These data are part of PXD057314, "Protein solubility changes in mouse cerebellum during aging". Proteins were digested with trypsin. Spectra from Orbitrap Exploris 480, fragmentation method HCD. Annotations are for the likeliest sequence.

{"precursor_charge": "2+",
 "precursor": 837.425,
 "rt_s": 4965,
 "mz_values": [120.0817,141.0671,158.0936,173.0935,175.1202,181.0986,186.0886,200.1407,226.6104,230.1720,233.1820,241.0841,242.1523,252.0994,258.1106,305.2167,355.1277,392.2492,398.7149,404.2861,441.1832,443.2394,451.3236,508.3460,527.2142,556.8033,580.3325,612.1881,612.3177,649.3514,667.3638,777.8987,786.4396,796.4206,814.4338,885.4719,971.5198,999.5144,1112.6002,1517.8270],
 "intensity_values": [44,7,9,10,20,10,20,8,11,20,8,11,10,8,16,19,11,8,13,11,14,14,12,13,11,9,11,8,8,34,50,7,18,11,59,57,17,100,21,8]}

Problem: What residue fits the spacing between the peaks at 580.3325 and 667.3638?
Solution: The separation is 87.0313, consistent with serine (S) at residue mass 87.0320.

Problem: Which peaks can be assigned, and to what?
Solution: {"392.2492": "b1+", "580.3325": "b3+", "667.3638": "b4+", "814.4338": "b5+", "885.4719": "b6+", "999.5144": "b7+", "1112.6002": "b8+", "173.0935": "y2-H2O+", "649.3514": "b4-H2O+", "796.4206": "b5-H2O+", "786.4396": "a5+", "971.5198": "a7+", "158.0936": "int. AN-CO", "186.0886": "int. AN", "242.1523": "int. IQ", "258.1106": "int. QE", "120.0817": "imm. F", "305.2167": "cleaved tag"}

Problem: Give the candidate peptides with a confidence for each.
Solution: [TMTpro]-SSTSFANIQENAT
Certainty: almost certain

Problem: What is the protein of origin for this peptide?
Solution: Osteopetrosis-associated transmembrane protein 1 (Ostm1, Q8BGT0), residues 326 to 338.

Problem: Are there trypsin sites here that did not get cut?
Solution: No site was missed.

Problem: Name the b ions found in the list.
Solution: b1, b3, b4, b5, b6, b7 and b8.

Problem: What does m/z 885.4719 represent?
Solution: The peak at m/z 885.4719 is assigned to b6+, which represents the first 6 residues (SSTSFA), charge 1+.